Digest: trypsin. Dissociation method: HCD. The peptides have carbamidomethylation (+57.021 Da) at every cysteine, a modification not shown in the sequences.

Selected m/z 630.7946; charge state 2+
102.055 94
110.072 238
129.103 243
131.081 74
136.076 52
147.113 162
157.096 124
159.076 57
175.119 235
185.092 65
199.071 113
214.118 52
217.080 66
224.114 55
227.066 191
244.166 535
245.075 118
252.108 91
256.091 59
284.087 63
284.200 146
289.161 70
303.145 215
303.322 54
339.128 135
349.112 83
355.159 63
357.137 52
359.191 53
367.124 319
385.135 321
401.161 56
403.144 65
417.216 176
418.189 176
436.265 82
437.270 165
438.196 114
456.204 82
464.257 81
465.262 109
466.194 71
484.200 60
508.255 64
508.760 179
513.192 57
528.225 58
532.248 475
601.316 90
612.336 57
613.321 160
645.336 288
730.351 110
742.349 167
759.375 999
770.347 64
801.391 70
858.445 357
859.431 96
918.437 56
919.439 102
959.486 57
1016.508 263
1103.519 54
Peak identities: 102.055 a1; 131.081 int(GT-CO); 159.076 int(GT); 175.119 y1; 214.118 int(VN); 217.080 a2; 227.066 b2-H2O; 245.075 b2; 284.087 b3-H2O; 289.161 y2; 385.135 b4-H2O; 403.144 b4; 417.216 y3; 484.200 b5-H2O; 508.760 y9²⁺; 532.248 y4; 645.336 y5; 742.349 y6-NH3; 759.375 y6; 858.445 y7; 959.486 y8; 1016.508 y9
Peptide candidates:
* EDGTVNIDQNR (prob. 0.99)
PTMs: none
Elemental formula: C49H81N17O22
Matched intensity: 48%
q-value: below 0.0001
Residues whose order the peaks leave open: E1-D2